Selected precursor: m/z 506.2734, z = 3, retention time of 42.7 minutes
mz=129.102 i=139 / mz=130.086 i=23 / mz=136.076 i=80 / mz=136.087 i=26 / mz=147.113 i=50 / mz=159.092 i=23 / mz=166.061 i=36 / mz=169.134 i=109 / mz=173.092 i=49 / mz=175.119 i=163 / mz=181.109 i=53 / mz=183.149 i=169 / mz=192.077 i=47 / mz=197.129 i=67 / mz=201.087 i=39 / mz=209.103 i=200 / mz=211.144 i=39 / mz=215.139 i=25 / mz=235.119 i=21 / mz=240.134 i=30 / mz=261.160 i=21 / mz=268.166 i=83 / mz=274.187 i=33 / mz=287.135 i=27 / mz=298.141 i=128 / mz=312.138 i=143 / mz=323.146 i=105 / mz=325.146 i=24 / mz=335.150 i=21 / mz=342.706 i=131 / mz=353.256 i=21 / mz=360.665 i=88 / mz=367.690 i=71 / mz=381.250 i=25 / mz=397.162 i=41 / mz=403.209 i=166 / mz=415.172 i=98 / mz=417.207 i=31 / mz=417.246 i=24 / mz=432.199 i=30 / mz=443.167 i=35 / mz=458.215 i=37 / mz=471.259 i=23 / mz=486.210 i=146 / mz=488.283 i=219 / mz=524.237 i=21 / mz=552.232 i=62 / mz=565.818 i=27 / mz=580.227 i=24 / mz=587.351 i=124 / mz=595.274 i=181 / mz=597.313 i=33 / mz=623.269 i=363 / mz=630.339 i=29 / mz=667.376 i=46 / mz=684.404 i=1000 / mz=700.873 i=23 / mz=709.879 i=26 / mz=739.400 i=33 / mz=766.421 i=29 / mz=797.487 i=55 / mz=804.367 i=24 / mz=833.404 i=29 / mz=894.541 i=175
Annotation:
175.119  y1 +R
417.246  y3 +LE
488.283  y4 +A
587.351  y5 +V
684.404  y6 +P
342.706  y6^2+
797.487  y7 +L
894.541  y8 +P
209.103  b2 +AH
323.146  b3 +N
486.210  b4 +Y
623.269  b5 +H
312.138  b5^2+
360.665  b6^2+ +P
833.404  b7 +L
417.207  b7^2+
287.135  y2-NH3
471.259  y4-NH3
667.376  y6-NH3
181.109  a2
458.215  a4
595.274  a5
169.134  internal-PV-CO
183.149  internal-PL-CO
197.129  internal-PV
211.144  internal-PL
235.119  internal-HP
268.166  internal-PVA
381.250  internal-LPVA
415.172  internal-HNY
552.232  internal-HNYH
136.076  Y immonium
Proposed peptides:
1. AHNYHPLPVALER (prob. 99%)
Formula: C69H105N21O18
Theoretical neutral mass: 1515.7946 Da
Precursor error: +2.5 ppm
Cleavages seen: 10 of 12
Protein match: Ornithine aminotransferase, mitochondrial (OAT, P04181)
Species: Homo sapiens
Precursor neutral mass: 1515.798 Da
Order taken from the database: A1-H2, L11-E12

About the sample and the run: The sample material stems from Homo sapiens. Experimental condition: clinical group: histologically normal; time: fetal; material: gut; extract: basic reversed-phase peptide fractionation; method: basic reversed-phase fractionation, LTQ Orbitrap Elite; fraction: 12. Fragment ions were generated by HCD.